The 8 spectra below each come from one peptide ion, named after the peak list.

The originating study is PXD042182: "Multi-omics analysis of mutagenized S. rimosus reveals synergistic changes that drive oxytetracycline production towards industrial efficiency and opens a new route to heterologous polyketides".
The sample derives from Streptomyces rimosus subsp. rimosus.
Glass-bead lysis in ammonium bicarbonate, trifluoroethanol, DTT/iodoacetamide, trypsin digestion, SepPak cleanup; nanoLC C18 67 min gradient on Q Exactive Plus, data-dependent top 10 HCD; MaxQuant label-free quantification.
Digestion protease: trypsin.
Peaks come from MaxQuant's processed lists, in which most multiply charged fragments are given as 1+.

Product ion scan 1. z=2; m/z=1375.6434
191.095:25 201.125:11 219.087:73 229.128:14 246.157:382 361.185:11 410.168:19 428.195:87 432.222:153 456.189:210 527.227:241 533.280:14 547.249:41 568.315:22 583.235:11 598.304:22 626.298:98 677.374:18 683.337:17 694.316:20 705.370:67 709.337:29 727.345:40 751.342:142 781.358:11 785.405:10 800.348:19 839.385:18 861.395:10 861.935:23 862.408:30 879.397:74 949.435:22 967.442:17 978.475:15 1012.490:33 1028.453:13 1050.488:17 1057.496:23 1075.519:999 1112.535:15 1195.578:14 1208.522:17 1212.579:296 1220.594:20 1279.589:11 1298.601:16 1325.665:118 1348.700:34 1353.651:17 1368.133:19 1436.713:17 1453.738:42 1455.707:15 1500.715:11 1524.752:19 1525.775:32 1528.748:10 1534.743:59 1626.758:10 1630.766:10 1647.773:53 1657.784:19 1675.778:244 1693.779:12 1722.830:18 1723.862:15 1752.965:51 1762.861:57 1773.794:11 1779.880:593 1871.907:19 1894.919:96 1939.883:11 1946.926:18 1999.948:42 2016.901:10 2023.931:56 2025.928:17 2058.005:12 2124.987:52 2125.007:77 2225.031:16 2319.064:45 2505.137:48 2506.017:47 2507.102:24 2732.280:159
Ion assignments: internal VT 201.125 | y2-NH3 229.128 | y2 246.157 | y3 361.185 | a4 428.195 | y4 432.222 | b4 456.189 | b5 527.227 | y5 547.249 | a6 598.304 | b6 626.298 | y6 694.316 | b7-H2O 709.337 | b7 727.345 | y7 751.342 | y8-H2O 861.395 | y16(2+) 861.935 | y8 879.397 | y9 978.475 | y19(2+) 1012.490 | y10-H2O 1057.496 | y10 1075.519 | y21(2+) 1112.535 | b23(2+) 1195.578 | b12-H2O 1208.522 | y11 1212.579 | b25-H2O(2+) 1279.589 | y12 1325.665 | y13-NH3 1436.713 | y13 1453.738 | y14 1524.752 | a16 1647.773 | b16-H2O 1657.784 | b16 1675.778 | y17-NH3 1762.861 | y17 1779.880 | b18 1871.907 | y18 1894.919 | b19 1999.948 | y19 2023.931 | y20 2124.987 | b22 2319.064 | b24 2505.137
What it could be: {"[-17.0265]-QTGWAVTEDGPTAQLHPVQGFDADAR": "very strong"}
Precursor mass error: -0.4 ppm
Matched intensity: 80%
Bonds covered: 20 of 25

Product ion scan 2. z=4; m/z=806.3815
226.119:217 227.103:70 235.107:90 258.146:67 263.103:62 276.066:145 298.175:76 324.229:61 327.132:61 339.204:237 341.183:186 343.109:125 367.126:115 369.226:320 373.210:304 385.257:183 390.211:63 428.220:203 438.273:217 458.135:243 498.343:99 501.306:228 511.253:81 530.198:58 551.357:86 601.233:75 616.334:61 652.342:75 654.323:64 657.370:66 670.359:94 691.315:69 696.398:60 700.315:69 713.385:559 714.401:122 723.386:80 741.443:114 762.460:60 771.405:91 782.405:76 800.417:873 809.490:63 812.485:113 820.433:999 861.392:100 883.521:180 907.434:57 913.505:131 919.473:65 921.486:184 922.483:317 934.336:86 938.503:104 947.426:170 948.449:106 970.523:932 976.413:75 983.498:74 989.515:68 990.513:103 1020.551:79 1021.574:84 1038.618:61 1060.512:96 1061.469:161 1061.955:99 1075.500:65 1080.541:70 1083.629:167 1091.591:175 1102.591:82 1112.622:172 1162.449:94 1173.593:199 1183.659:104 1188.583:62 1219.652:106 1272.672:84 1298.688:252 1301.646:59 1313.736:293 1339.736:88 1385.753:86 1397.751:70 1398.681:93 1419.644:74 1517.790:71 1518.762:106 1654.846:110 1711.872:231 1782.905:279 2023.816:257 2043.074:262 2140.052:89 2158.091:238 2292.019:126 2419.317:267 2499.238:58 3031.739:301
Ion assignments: y2-H2O 258.146 | internal ISP 298.175 | internal PDK 341.183 | b3-NH3 343.109 | y3 373.210 | b4-NH3 458.135 | y4 501.306 | y5 616.334 | y6 713.385 | y7-H2O 782.405 | y7 800.417 | y8 913.505 | b8-H2O 934.336 | y9 970.523 | b19-H2O(2+) 1061.469 | b19-NH3(2+) 1061.955 | b10-H2O 1162.449 | y14 1517.790 | y15 1654.846 | y16 1711.872 | y17 1782.905 | b18-NH3 2023.816 | y19 2043.074 | y20-H2O 2140.052 | y20 2158.091 | b21-H2O 2292.019
What it could be: {"QAC[+57.0215]DFTDNLDFLAGHGYDVIGISPDKPEK": "strong"}
Precursor mass error: -0.2 ppm
Matched intensity: 38%
Bonds covered: 13 of 28

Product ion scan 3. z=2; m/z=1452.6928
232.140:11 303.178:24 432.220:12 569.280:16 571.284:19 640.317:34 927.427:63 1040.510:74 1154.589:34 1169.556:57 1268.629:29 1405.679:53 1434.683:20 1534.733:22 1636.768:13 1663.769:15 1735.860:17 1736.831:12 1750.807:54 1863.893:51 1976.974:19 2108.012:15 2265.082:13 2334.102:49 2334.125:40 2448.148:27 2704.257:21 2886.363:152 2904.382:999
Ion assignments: y2 232.140 | y3 303.178 | y4 432.220 | y5 569.280 | b5 571.284 | y6 640.317 | y9 927.427 | y10 1040.510 | b10 1154.589 | y11 1169.556 | y12 1268.629 | y13 1405.679 | y14 1534.733 | b14 1636.768 | y15 1663.769 | y16 1750.807 | y17 1863.893 | y18 1976.974 | y19 2108.012 | b20 2265.082 | y21 2334.102 | y22 2448.148 | prec 2904.382
What it could be: {"AKEQNPEMIISEEHVELGTEAHEAGR": "very strong"}
Precursor mass error: -0.3 ppm
Matched intensity: 87%
Bonds covered: 18 of 25

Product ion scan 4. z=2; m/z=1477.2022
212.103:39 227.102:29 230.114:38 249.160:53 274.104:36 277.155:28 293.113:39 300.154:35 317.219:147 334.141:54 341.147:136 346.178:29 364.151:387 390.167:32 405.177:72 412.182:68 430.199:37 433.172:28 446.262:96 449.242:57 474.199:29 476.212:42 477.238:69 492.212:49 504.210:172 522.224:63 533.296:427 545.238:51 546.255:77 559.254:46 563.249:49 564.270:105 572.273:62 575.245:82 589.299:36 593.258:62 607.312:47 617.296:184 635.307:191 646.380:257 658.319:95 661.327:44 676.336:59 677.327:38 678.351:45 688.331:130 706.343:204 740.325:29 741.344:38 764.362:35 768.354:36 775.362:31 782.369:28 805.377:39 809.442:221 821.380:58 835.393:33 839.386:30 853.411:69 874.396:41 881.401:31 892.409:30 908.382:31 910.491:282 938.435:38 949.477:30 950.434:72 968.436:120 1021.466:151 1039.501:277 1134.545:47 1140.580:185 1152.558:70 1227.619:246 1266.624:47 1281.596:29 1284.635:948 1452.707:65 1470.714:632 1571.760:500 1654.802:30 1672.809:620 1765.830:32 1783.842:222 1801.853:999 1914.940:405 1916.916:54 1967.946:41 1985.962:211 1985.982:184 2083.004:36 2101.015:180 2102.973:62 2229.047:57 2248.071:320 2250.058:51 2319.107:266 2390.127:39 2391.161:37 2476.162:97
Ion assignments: internal SAA-H2O 212.103 | internal SAA 230.114 | internal YL-CO 249.160 | internal SEG 274.104 | internal YL 277.155 | internal EY 293.113 | internal DAI 300.154 | y3 317.219 | internal AFD 334.141 | b3 364.151 | internal AAFD 405.177 | y4 446.262 | a4 449.242 | b4 477.238 | y5 533.296 | b5-H2O 546.255 | b5 564.270 | a6 607.312 | b6-H2O 617.296 | b6 635.307 | y6 646.380 | a7 678.351 | b7-H2O 688.331 | b7 706.343 | y7 809.442 | b8-H2O 835.393 | b8 853.411 | y8 910.491 | b9-H2O 950.434 | b9 968.436 | b10-H2O 1021.466 | b11-H2O 1134.545 | y10 1140.580 | b11 1152.558 | y11 1227.619 | y12-H2O 1266.624 | b12 1281.596 | y12 1284.635 | y13-H2O 1452.707 | y13 1470.714 | y14 1571.760 | y15-H2O 1654.802 | y15 1672.809 | y16-H2O 1783.842 | y16 1801.853 | y17 1914.940 | y18 1985.962 | y19-H2O 2083.004 | y19 2101.015 | y20 2248.071 | y21 2319.107 | y22 2390.127
What it could be: {"AEYLSAAFDAIETTWGSTETYLSEGLK": "very strong"}
Precursor mass error: -0.6 ppm
Matched intensity: 78%
Bonds covered: 21 of 26

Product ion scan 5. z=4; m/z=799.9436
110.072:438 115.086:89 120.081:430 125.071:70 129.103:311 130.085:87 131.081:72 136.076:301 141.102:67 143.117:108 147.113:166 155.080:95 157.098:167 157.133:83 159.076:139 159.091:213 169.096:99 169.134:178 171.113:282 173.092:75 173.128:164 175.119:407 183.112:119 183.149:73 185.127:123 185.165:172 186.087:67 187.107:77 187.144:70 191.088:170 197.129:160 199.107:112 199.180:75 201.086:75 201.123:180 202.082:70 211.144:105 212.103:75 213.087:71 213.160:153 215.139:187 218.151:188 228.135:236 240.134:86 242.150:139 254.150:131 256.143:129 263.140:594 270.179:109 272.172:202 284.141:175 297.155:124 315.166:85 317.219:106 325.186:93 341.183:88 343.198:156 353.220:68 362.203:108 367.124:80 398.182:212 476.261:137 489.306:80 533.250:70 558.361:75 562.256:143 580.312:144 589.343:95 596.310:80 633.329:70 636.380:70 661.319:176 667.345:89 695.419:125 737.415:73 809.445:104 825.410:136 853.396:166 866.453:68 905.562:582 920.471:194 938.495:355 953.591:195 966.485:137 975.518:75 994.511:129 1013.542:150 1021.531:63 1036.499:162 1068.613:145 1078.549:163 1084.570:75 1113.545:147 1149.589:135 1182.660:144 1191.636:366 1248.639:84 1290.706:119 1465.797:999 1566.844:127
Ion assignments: imm H 110.072 | y1-H2O 129.103 | y1-NH3 130.085 | imm Y 136.076 | a2 143.117 | y1 147.113 | imm W 159.091 | b2 171.113 | y2-NH3 201.123 | y2 218.151 | internal VGA 228.135 | internal GAI 242.150 | b3-H2O 254.150 | y3 317.219 | b4-H2O 341.183 | internal GAIT 343.198 | internal PVGV 353.220 | internal PWN 398.182 | internal PLHQ 476.261 | y5 558.361 | internal PLHQI 589.343 | y6 695.419 | b8 809.445 | y8 905.562 | b9 938.495 | y9 1068.613 | y10 1182.660 | b12 1191.636 | b13 1290.706 | y12 1465.797 | y13 1566.844
What it could be: {"IGTSTVLHEPVGVVGAITPWNYPLHQIVAK": "very strong"}
Precursor mass error: +0.3 ppm
Matched intensity: 43%
Bonds covered: 15 of 29

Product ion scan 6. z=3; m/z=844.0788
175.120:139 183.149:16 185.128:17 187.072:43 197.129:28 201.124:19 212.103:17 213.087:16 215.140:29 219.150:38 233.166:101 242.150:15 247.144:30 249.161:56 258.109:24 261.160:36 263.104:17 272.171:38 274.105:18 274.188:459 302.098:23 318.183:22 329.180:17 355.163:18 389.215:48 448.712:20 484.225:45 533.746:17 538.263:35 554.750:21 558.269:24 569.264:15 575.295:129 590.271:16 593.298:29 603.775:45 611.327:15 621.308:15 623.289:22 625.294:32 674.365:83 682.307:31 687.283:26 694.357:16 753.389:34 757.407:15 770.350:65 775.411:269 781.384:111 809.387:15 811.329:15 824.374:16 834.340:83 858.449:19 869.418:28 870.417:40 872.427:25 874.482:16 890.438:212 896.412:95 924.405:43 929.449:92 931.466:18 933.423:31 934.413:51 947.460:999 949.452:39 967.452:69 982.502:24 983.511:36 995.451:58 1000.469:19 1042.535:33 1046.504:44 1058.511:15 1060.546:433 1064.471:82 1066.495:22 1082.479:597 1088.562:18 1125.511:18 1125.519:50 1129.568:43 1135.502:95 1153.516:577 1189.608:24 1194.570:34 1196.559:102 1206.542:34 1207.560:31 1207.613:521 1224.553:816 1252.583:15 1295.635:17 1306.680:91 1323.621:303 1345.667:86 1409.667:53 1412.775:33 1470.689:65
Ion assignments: y1 175.120 | internal AL 185.128 | internal DA 187.072 | internal TV 201.124 | internal VF-CO 219.150 | internal FI-CO 233.166 | internal AAV 242.150 | internal VF 247.144 | internal ADA 258.109 | internal FI 261.160 | internal GDT 274.105 | y2 274.188 | internal DAD 302.098 | internal AVF 318.183 | y3 389.215 | b9(2+) 448.712 | b10(2+) 484.225 | b5 538.263 | y4-NH3 558.269 | y4 575.295 | b13-H2O(2+) 603.775 | b6 625.294 | y5 674.365 | a8 753.389 | y6-H2O 757.407 | y6 775.411 | b8 781.384 | y7-H2O 872.427 | y7 890.438 | b9 896.412 | y8-H2O 929.449 | y8 947.460 | b10 967.452 | y9-H2O 1042.535 | y9 1060.546 | b11-H2O 1064.471 | b11 1082.479 | a12 1125.519 | b12-H2O 1135.502 | b12 1153.516 | y10-H2O 1189.608 | a13 1196.559 | b13-H2O 1206.542 | y10 1207.613 | b13 1224.553 | y11 1306.680 | b14 1323.621 | b15 1470.689
What it could be: {"SALEHSGVDADAAVFIGDTVWDVR": "very strong"}
Precursor mass error: +0.4 ppm
Matched intensity: 83%
Bonds covered: 18 of 23

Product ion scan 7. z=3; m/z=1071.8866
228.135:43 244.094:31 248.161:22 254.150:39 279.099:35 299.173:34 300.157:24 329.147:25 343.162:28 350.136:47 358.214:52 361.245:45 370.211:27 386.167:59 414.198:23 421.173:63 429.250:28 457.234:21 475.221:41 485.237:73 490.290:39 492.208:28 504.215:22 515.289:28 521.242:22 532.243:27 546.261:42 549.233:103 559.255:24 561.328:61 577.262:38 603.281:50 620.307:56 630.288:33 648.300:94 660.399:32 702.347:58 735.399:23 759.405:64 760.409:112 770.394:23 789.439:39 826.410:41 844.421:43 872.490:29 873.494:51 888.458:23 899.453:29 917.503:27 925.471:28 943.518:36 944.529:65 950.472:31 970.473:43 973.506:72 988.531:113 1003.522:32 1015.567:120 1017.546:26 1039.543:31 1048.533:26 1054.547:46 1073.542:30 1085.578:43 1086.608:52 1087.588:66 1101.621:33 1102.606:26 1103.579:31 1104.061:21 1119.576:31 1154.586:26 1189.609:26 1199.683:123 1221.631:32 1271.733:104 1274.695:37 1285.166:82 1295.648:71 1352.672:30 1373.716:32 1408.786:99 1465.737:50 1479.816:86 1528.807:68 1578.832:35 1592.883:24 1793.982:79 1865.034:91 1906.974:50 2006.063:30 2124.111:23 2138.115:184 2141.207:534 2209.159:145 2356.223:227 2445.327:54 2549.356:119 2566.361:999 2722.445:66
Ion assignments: internal AGV 228.135 | internal DAG 244.094 | y2 248.161 | internal GVP 254.150 | internal YD 279.099 | internal EVA 300.157 | internal AQE 329.147 | internal DAGV 343.162 | internal AYD 350.136 | internal PIF 358.214 | y3 361.245 | b4 421.173 | internal PIFA 429.250 | y4 490.290 | b5 492.208 | b6 549.233 | y5 561.328 | a7 620.307 | b7-H2O 630.288 | b7 648.300 | y6 660.399 | y7 789.439 | y8 917.503 | y9 988.531 | y10 1101.621 | y12 1271.733 | y13 1408.786 | y14 1479.816 | y18 1793.982 | y19 1865.034 | y22 2138.115 | y23 2209.159 | y24 2356.223 | y26-NH3 2549.356 | y26 2566.361 | y28 2722.445
What it could be: {"AAYDAGVPIFAGTDAGGSLAHGLIAQEVAELTK": "very strong"}
Precursor mass error: +0.8 ppm
Matched intensity: 51%
Bonds covered: 21 of 32

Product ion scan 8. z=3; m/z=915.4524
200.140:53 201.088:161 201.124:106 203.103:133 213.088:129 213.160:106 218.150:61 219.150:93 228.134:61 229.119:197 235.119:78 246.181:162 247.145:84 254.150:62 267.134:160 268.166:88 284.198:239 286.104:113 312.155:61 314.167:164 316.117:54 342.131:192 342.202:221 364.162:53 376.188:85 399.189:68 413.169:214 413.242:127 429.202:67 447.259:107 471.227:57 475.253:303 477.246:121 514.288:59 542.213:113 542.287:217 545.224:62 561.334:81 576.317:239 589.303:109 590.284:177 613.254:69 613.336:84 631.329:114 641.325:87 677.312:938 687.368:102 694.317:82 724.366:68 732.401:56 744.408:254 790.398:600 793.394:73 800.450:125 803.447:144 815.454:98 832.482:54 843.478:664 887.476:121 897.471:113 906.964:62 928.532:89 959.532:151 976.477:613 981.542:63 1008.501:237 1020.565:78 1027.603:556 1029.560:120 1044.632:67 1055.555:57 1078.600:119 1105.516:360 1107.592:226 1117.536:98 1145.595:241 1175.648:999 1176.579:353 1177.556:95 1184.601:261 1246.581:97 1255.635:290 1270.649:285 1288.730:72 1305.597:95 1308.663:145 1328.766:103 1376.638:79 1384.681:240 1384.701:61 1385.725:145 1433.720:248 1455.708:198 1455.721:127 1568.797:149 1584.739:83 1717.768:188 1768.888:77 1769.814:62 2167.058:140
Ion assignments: y2 246.181 | internal PGI 268.166 | internal VPD 312.155 | internal DEA 316.117 | internal PDE 342.131 | internal EIV 342.202 | internal PHE 364.162 | internal PDEA 413.169 | y5 475.253 | internal IPHE 477.246 | internal PDEAE 542.213 | internal PHEIV 576.317 | y6 590.284 | internal PDEAEA 613.254 | y7 677.312 | y8 790.398 | b8 815.454 | b9 928.532 | y9 976.477 | b10 1027.603 | y10 1105.516 | y12 1305.597 | y13 1376.638 | b15 1568.797 | y16 1717.768 | b17 1768.888
What it could be: {"IAPGIPHEIVPDEAEAEWISDGGDVK": "very strong"}
Precursor mass error: +0.5 ppm
Matched intensity: 36%
Bonds covered: 13 of 25